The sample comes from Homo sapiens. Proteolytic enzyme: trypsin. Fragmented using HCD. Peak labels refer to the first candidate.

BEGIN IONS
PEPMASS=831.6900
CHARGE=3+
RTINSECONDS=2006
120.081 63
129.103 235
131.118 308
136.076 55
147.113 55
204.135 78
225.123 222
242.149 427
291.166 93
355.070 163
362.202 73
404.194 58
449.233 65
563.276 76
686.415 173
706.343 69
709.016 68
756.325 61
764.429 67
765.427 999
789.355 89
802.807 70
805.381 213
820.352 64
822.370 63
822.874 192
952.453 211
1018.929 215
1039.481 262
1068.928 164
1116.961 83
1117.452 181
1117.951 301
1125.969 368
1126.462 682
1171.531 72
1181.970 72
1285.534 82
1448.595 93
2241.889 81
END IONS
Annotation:
- 147.113: y1
- 204.135: y2
- 291.166: y3
- 362.202: y4
- 449.233: y5
- 225.123: y5^2
- 563.276: y6
- 805.381: y8
- 952.453: y9
- 1039.481: y10
- 1285.534: y12
- 1448.595: y13
- 1068.928: y19^2
- 1125.969: y20^2
- 242.149: b2
- 129.103: y1-H2O
- 1116.961: y20-H2O^2
- 1117.452: y20-NH3^2
- 120.081: immonium F
- 136.076: immonium Y
- 1117.951: y20-NH3^2 isotope
- 1126.462: y20^2 isotope
Match: IQNTDDNDKYDMSFNQNSASGK at M+1
Est. probability: 75%
Competing matches: IQN[+0.9840]TDDNDKYDMSFNQNSASGK [15%]
Taxon: Homo sapiens